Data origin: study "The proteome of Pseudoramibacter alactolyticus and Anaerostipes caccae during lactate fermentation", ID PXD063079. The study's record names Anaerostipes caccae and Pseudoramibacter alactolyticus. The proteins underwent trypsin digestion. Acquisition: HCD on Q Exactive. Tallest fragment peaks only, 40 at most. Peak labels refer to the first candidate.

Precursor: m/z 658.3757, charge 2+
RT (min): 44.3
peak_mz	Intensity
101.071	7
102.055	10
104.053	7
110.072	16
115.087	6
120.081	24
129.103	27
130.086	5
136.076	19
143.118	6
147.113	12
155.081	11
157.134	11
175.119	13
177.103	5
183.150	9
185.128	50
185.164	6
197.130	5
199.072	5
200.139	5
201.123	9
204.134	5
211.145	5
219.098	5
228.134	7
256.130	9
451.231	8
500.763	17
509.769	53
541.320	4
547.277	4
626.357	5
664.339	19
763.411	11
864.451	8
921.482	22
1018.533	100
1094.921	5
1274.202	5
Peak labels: immonium E (102.06); immonium F (120.08); PG internal (155.08); a2 (157.13); y1 (175.12); IP-28 internal (183.15); b2 (185.13); TV internal (201.12); IP internal (211.15); PGT internal (256.13); y3 (451.23); y9-18(2+) (500.76); y9(2+) (509.77); y5 (664.34); y6 (763.41); y7 (864.45); y8 (921.48); y9 (1018.53)
Top hit: IAIPGTVNVFER, near certain
Formula: C60H98N16O17
Monoisotopic mass: 1314.7296 Da
Precursor error: +5.5 ppm
Explained intensity: 69%
Backbone bonds with an ion: 8 of 11
Protein: tRNA pseudouridine synthase A (truA, B0MCV2)
Order not fixed by the main ion series: I1-A2, N8-V9, F10-E11